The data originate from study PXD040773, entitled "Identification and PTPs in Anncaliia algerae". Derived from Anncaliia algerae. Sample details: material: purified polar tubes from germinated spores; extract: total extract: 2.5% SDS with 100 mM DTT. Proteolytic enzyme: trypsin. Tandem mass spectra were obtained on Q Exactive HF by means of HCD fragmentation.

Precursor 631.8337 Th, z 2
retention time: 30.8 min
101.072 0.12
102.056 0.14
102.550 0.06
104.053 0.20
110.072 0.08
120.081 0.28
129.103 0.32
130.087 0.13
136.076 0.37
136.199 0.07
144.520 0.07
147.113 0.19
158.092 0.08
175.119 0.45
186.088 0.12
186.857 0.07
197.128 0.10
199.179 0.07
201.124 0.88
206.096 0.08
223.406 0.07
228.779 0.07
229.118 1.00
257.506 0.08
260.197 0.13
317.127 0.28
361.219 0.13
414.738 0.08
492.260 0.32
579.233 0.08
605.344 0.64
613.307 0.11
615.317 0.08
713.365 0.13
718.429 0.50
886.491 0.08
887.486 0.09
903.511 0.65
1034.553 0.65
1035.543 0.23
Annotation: y1 = 175.119 | y3 = 361.219 | y4 = 492.260 | y5 = 605.344 | y6 = 718.429 | y8 = 903.511 | y9 = 1034.553 | b2 = 229.118 | y1-NH3 = 158.092 | y7-H2O++ = 414.738 | y8-NH3 = 886.491 | a2 = 201.124 | internal GQ = 186.088 | internal MGQ = 317.127 | immonium Q = 101.072 | immonium E = 102.056 | immonium M = 104.053 | y8-NH3 13C = 887.486
Hits:
#1 VEMGQIIMSVR	very high, 99%
Modifications: none; Molecular formula: C53H95N15O16S2; Matched intensity: 69%; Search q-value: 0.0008; Species: Anncaliia algerae; Measured neutral mass: 1261.653 Da; Residues the ladder does not order: V1-E2, G4-Q5, S9-V10